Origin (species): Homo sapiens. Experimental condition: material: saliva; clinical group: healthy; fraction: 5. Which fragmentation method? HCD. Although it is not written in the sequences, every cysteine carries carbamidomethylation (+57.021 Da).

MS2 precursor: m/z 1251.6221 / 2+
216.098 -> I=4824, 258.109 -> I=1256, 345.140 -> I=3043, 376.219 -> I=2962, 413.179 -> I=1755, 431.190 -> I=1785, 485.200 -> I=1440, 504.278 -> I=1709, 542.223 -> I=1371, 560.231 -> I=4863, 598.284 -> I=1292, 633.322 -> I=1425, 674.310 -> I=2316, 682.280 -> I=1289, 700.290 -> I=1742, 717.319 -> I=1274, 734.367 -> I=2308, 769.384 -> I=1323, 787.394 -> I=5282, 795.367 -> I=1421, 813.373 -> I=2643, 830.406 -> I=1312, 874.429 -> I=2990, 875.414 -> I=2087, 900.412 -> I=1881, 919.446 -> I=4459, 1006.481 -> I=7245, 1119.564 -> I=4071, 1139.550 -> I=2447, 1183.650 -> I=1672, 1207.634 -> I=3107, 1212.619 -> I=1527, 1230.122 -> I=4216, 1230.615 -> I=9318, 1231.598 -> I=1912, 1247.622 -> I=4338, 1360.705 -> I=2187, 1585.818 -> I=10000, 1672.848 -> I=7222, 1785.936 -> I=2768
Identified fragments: 376.219 -> y3 +TQK; 504.278 -> y4 +Q; 633.322 -> y5 +E; 734.367 -> y6 +T; 919.446 -> y8 +GQ; 1006.481 -> y9 +S; 1119.564 -> y10 +L; 1247.622 -> y11 +Q; 1360.705 -> y12 +I; 1585.818 -> y14 +PQ; 1672.848 -> y15 +S; 1785.936 -> y16 +I; 216.098 -> b2 +SQ; 431.190 -> b4 +SQ; 560.231 -> b5 +E; 717.319 -> b6 +R(cit); 830.406 -> b7 +I; 413.179 -> b4-H2O; 542.223 -> b5-H2O; 700.290 -> b6-NH3; 813.373 -> b7-NH3; 900.412 -> b8-NH3; 258.109 -> internal QE; 345.140 -> internal SQE
Peptide matches:
#1 SQSQER(cit)ISPQIQLSGQTEQTQK [99%]
Modified residues: citrullination on R6; Mass error: -2.4 ppm; Matched intensity: 64%; Protein match: Cornulin (CRNN, Q9UBG3); Location: 173-194; Species: Homo sapiens; Measured neutral mass: 2501.230 Da